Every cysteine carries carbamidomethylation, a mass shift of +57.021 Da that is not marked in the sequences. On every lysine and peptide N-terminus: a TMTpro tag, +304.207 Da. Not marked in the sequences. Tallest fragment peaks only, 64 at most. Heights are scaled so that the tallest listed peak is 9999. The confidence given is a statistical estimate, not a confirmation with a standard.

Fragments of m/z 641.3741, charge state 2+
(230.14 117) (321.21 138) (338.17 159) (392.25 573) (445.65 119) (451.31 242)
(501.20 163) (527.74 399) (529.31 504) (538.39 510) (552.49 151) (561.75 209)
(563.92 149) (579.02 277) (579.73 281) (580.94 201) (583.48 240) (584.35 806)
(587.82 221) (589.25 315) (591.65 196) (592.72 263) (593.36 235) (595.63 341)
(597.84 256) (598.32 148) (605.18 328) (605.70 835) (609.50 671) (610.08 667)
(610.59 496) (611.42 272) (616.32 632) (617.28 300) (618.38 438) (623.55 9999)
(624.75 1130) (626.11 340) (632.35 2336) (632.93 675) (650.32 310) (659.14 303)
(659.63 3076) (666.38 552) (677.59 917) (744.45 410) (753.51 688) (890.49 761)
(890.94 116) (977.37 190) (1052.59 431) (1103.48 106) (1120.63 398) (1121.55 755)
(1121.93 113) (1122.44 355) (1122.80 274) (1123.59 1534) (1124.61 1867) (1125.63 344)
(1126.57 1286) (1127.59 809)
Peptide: SHSGASK (confidence 99%)
Mods: only the fixed ones
Molecular formula: C42[13C]14H94N12[15N]4O17
Calculated monoisotopic mass: 1280.7334 Da
Precursor error: +0.2 ppm
Matched intensity: 20%
Bonds covered: 6 of 6
From protein: Large ribosomal subunit protein bL35 (rpmI, A0A291Q4M3)
Position in protein: 6-12
Marked peaks: 632.35 (precursor-H2O(2+)); 890.49 (y6); 753.51 (y5); 609.50 (y3); 616.32 (b3); 392.25 (b1); 666.38 (y4); 538.39 (y2); 529.31 (b2); 744.45 (b5); 617.28 (b3+i); 451.31 (y1); 598.32 (b3-H2O)

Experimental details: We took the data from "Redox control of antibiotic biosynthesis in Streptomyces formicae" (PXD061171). The biological material was derived from Streptomyces formicae. Conditions of this sample: material: whole-cell biomass; medium: SFM agar; time: 5 days growth. Digestion enzyme: trypsin. The measurements used Orbitrap Eclipse as the mass spectrometer and CID for fragmentation. Fragment tolerance: 0.5 m/z.